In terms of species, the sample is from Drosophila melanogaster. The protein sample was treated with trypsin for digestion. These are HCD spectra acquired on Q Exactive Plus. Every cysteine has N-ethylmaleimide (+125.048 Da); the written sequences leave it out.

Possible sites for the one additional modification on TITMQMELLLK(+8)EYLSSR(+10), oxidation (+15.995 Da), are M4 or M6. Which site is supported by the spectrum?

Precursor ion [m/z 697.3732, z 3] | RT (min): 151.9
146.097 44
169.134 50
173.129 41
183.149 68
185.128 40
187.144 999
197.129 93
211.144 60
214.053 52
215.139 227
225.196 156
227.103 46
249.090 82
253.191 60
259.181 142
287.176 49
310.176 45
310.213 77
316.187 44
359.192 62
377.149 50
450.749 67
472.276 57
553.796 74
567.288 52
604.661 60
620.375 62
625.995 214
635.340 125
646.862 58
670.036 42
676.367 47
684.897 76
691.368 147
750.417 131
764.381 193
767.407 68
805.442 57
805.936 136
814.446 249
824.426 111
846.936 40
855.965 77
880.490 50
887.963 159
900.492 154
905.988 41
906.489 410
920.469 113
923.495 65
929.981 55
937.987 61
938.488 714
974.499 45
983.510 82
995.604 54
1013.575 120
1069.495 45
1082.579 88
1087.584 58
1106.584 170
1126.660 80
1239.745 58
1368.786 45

Modification at M4 explains y12^2+ at 750.417 and y13^2+ at 814.446; modification at M6 does not. So it is M4: TITM(ox)QMELLLK(+8)EYLSSR(+10).

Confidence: near certain, 99%
Assignments: 187.144 (a2), 938.488 (y15^2+), 906.489 (y15-64^2+), 814.446 (y13^2+), 215.139 (b2), 625.995 (y15^3+), 764.381 (y6), 887.963 (y14^2+), 900.492 (y7), 691.368 (p-18^3+), 805.936 (y13-17^2+), 750.417 (y12^2+), 635.340 (y5), 1013.575 (y8), 197.129 (b2-18), 249.090 (int TM(ox)), 1126.660 (y9), 855.965 (y14-64^2+), 684.897 (y11^2+), 450.749 (y7^2+), 359.192 (y3), 620.375 (y10^2+), 1239.745 (y10), 805.442 (y13-18^2+), 472.276 (y4), 929.981 (y15-17^2+), 377.149 (int TM(ox)Q), 1368.786 (y11), 316.187 (b3), 185.128 (y1)